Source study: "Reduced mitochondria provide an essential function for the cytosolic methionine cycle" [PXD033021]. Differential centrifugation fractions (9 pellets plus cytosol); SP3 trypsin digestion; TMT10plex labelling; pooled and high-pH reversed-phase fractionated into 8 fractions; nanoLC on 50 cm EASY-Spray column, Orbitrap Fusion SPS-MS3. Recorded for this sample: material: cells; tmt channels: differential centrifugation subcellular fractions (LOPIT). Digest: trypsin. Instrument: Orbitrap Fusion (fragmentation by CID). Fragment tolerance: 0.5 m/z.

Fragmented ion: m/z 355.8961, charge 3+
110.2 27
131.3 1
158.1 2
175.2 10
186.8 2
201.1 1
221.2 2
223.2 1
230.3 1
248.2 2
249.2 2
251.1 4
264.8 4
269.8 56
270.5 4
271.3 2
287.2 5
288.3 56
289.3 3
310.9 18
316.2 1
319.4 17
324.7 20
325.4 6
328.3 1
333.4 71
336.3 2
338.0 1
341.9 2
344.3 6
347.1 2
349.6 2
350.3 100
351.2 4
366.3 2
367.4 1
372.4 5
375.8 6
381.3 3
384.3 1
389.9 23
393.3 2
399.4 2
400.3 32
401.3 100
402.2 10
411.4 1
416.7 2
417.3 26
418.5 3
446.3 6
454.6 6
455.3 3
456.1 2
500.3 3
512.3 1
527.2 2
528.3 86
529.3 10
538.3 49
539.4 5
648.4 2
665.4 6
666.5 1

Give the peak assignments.
110.2 = imm(H), 175.2 = y1, 269.8 = y4 2+, 287.2 = b1, 288.3 = y2, 333.4 = b4 2+, 350.3 = precursor-H2O 3+, 389.9 = b5 2+, 400.3 = b2, 401.3 = y3, 402.2 = y3 13C, 446.3 = b6 2+, 500.3 = a3, 528.3 = b3, 529.3 = b3 13C, 538.3 = y4, 539.4 = y4 13C, 665.4 = b4

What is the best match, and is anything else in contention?
#1 (+229.16)-GLQHLLR | firm

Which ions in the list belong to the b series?
b1, b2, b3, b4, b5 and b6.